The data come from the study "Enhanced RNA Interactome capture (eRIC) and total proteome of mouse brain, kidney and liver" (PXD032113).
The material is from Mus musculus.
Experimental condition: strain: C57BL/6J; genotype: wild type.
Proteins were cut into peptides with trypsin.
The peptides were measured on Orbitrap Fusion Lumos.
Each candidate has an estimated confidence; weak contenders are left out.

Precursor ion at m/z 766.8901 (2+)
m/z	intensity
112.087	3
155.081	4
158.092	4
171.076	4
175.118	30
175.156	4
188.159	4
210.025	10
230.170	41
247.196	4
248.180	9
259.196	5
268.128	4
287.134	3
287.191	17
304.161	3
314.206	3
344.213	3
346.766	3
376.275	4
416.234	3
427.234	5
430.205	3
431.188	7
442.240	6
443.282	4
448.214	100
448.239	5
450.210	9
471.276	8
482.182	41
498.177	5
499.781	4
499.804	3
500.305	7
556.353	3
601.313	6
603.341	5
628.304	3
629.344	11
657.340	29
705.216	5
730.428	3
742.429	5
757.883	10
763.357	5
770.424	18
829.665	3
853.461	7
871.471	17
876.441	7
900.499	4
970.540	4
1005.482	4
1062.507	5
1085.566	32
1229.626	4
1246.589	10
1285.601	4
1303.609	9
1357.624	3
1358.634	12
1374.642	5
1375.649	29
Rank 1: [TMT6plex]-GPSGELTVDGSER
Match probability: 99%
Mods: a TMT 6/10/11-plex tag on the N-terminus
Theoretical neutral mass: 1531.7681 Da
Explained intensity: 63%
Protein's organism: Mus musculus
Neutral mass: 1531.766 Da
Identified fragments:
Imm-R-17	112.09
y1-17	158.09
y1	175.12
whole tag	230.17
a1	259.20
y2-17	287.13
b1	287.19
y2	304.16
int LTV	314.21
y4-18	430.21
y4-17	431.19
a3	443.28
y4	448.21
b3	471.28
a5	629.34
b5	657.34
a6	742.43
precursor-18(2+)	757.88
y7	763.36
b6	770.42
b7-18	853.46
b7	871.47
y8	876.44
b8	970.54
y9	1005.48
y10	1062.51
b9	1085.57
b11	1229.63
y12	1246.59